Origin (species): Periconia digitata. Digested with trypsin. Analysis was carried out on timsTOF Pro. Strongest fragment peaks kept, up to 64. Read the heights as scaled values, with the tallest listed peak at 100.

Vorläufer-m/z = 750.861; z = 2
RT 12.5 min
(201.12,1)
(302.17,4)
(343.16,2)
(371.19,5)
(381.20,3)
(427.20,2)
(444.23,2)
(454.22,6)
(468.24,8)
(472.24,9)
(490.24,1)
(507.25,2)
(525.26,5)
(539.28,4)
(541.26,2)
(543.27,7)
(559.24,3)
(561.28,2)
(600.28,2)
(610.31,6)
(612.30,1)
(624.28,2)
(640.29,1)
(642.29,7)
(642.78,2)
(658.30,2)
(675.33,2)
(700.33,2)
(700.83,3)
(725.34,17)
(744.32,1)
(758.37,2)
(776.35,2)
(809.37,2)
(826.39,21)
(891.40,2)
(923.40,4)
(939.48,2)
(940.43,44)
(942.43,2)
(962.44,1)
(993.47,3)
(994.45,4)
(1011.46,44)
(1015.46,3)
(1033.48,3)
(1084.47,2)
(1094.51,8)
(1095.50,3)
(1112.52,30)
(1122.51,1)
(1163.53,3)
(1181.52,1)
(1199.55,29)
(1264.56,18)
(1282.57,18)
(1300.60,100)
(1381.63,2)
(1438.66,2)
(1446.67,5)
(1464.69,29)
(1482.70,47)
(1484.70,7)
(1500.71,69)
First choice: TVTSTANTDAASYAK (99%)
Mods: none
Molecular formula: C62H101N17O26
Share of listed intensity explained: 76%
Protein: AMP-activated protein kinase glycogen-binding domain-containing protein (PDIGIT_LOCUS15635, A0A9W4USU9)
Cleavage: one end was not made by the enzyme
Residues the ladder does not order: Y13-K15
Fragment assignments: 201.12 b2, 302.17 b3, 371.19 b4-H2O, 381.20 y3, 468.24 y4, 472.24 b5-H2O, 490.24 b5, 539.28 y5, 543.27 b6-H2O, 561.28 b6, 600.28 y12++, 610.31 y6, 642.29 y13-NH3++, 658.30 b7-NH3, 675.33 b7, 700.33 y14++, 700.83 y14++ 13C, 725.34 y7, 758.37 b8-H2O, 809.37 y8-NH3, 826.39 y8, 891.40 b9, 923.40 y9-NH3, 940.43 y9, 962.44 b10, 993.47 y10-H2O, 994.45 y10-NH3, 1011.46 y10, 1015.46 b11-H2O, 1033.48 b11, 1094.51 y11-H2O, 1095.50 y11-NH3, 1112.52 y11, 1181.52 y12-H2O, 1199.55 y12, 1282.57 y13-H2O, 1300.60 y13, 1381.63 y14-H2O, 1500.71 precursor